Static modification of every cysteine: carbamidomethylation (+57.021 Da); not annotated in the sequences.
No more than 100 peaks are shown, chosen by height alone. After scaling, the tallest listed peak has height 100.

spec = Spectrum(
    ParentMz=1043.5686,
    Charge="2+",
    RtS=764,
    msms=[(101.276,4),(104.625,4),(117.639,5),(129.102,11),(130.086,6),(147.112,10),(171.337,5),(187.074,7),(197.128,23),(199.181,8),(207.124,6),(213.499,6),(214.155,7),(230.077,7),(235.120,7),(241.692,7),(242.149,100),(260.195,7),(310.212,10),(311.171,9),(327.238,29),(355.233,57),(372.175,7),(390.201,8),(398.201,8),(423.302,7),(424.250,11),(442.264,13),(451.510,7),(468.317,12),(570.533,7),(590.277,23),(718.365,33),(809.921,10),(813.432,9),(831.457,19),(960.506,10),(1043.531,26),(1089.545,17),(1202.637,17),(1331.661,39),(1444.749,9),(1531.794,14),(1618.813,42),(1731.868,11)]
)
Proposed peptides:
1. GALLLSSIELEELKAENEK (99%)
Mods: none; Chemical formula: C91H156N22O33; Calculated mass: 2085.1205 Da; Share of listed intensity explained: 74%; Bond coverage: 14 of 18; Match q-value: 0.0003; Measured neutral mass: 2085.123 Da
Ions assigned: y1 147.112; y3 390.201; y5 590.277; y6 718.365; y7 831.457; y8 960.506; y9 1089.545; y10 1202.637; y11 1331.661; y12 1444.749; y13 1531.794; y14 1618.813; y14++ 809.921; y15 1731.868; b3 242.149; b4 355.233; b5 468.317; y1-H2O 129.102; y1-NH3 130.086; y7-H2O 813.432; a3 214.155; a4 327.238; internal ELE 372.175; internal ELKA 442.264

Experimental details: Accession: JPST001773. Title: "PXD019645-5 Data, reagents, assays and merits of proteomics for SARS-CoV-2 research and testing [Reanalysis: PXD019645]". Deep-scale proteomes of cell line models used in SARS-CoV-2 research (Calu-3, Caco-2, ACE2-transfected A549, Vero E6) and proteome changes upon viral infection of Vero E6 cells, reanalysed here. The peptides come from proteins digested with trypsin. Instrument used: Orbitrap Fusion Lumos.